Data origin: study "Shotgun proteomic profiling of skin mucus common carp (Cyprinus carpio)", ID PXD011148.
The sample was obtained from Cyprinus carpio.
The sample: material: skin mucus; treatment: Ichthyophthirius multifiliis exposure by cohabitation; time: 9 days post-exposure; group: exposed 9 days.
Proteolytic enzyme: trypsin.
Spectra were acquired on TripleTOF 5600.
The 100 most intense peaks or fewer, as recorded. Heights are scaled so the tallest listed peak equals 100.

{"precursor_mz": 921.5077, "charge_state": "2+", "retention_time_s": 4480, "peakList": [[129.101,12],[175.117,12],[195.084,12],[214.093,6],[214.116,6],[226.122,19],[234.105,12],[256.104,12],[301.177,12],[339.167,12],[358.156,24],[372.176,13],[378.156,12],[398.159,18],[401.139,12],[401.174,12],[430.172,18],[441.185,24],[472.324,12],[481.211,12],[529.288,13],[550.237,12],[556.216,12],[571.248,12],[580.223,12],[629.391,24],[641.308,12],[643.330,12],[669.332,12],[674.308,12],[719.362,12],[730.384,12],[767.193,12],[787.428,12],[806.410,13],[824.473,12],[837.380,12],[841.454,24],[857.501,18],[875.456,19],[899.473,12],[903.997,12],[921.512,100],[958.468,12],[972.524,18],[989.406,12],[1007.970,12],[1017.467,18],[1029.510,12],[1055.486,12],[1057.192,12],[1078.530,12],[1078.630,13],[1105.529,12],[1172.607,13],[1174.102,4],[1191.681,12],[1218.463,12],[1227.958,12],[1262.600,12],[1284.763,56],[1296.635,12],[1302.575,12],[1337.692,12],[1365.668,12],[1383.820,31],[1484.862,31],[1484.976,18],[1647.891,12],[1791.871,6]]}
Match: GHYTVGKEIIDIVLER 90%
Intensity explained: 32%
Bond coverage: 7 of 15
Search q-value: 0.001
Precursor neutral mass: 1841.001 Da
Assignments:
* 175.117 = y1+
* 629.391 = y5+
* 857.501 = y7+
* 1284.763 = y11+
* 1383.820 = y12+
* 1484.862 = y13+
* 824.473 = y14++
* 195.084 = b2+
* 358.156 = b3+
* 441.185 = b4-H2O+
* 921.512 = prec++